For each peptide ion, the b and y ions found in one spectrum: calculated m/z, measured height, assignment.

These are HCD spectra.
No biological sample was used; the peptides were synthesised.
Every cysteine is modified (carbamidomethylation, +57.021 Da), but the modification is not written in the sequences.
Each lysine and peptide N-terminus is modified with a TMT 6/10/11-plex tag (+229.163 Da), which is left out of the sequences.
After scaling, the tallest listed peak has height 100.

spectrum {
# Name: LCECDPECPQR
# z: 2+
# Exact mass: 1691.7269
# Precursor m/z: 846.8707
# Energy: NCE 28
786.36 : 100 "y6"
907.39 : 95 "b5"
560.26 : 16 "y4"
343.25 : 11 "b1"
1133.48 : 5 "b7"
}

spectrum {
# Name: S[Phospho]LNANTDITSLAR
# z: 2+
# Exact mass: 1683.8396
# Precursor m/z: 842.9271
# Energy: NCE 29
397.17 : 100 "b1"
660.40 : 51 "y6"
175.12 : 23 "y1"
1175.60 : 13 "y11"
1025.45 : 12 "b7"
1061.56 : 11 "y10"
624.30 : 10 "b3"
990.52 : 10 "y9"
547.32 : 8 "y5"
876.48 : 7 "y8"
446.27 : 6 "y4"
695.33 : 6 "b4"
775.43 : 6 "y7"
246.16 : 5 "y2"
1138.53 : 2 "b8"
1510.74 : 2 "b12"
510.25 : 1 "b2"
}

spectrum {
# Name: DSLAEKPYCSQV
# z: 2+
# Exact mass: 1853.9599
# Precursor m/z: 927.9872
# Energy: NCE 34
551.83 : 100 "b6²⁺"
345.20 : 98 "b1"
432.23 : 69 "b2"
545.31 : 58 "b3"
745.39 : 57 "b5"
616.35 : 53 "b4"
681.89 : 31 "b8²⁺"
761.90 : 30 "b9²⁺"
753.32 : 24 "y6"
869.45 : 21 "b11²⁺"
805.42 : 20 "b10²⁺"
1110.58 : 17 "y7"
1102.65 : 16 "b6"
600.36 : 15 "b7²⁺"
1310.66 : 9 "y9"
246.14 : 8 "y2"
493.21 : 7 "y4"
1239.62 : 7 "y8"
1510.78 : 6 "y11"
333.18 : 4 "y3"
1423.75 : 3 "y10"
1362.77 : 2 "b8"
1199.70 : 1 "b7"
}